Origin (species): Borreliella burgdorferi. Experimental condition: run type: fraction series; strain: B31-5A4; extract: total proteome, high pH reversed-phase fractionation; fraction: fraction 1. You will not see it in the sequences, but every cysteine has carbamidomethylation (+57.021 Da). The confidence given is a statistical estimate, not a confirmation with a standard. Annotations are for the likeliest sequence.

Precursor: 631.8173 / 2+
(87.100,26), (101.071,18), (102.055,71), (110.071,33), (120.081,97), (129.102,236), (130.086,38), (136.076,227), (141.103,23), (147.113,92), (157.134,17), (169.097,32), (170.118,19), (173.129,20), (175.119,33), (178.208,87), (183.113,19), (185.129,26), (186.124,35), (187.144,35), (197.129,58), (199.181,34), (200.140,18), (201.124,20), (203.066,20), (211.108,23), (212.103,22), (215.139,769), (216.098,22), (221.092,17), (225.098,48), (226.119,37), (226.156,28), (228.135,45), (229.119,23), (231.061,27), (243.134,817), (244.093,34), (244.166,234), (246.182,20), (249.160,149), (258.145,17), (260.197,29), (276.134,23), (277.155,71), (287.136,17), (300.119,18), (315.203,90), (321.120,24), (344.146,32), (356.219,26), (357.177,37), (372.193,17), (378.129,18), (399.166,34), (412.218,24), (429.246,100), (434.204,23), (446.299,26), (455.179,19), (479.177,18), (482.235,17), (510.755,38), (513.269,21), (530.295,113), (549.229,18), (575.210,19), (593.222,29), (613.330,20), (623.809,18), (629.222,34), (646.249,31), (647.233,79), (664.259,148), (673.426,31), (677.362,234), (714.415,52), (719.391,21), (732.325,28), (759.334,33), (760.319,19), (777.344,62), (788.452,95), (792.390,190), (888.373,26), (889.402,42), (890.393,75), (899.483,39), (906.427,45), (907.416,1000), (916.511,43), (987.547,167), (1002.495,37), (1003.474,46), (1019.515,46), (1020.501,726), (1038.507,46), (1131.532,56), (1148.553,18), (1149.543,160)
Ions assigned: y1+ +K = 147.113, y2+ +P = 244.166, y3+ +A = 315.203, y4+ +N = 429.246, y5+ +T = 530.295, y6+ +F = 677.362, y7+ +D = 792.390, y8+ +N[Deamidated] = 907.416, y9+ +I = 1020.501, y9++ = 510.755, y10+ +E = 1149.543, b2+ +IE = 243.134, b3+ +I = 356.219, y1-H2O+ = 129.102, y1-NH3+ = 130.086, y2-H2O+ = 226.156, y4-NH3+ = 412.218, y5-NH3+ = 513.269, y8-H2O+ = 889.402, y8-NH3+ = 890.393, y9-H2O+ = 1002.495, y9-NH3+ = 1003.474, y10-H2O+ = 1131.532, a2+ = 215.139, internal AP-CO = 141.103, internal AP = 169.097, internal IN[Deamidated]-CO = 201.124, internal N[Deamidated]D-CO = 203.066, internal TN = 216.098, internal IN[Deamidated] = 229.119, internal N[Deamidated]D = 231.061, internal TNA = 287.136, internal IN[Deamidated]D = 344.146, internal N[Deamidated]DF = 378.129, internal FTNA = 434.204, internal N[Deamidated]DFT = 479.177, imm E = 102.055, imm F = 120.081
Sequence: IEIN[Deamidated]DFTNAPK
Posterior probability: 0.99
Theoretical neutral mass: 1261.6190 Da; Precursor mass error: +0.8 ppm; Explained intensity: 68%; Backbone bonds with an ion: 10 of 10; Precursor neutral mass: 1261.620 Da; Order taken from the database: none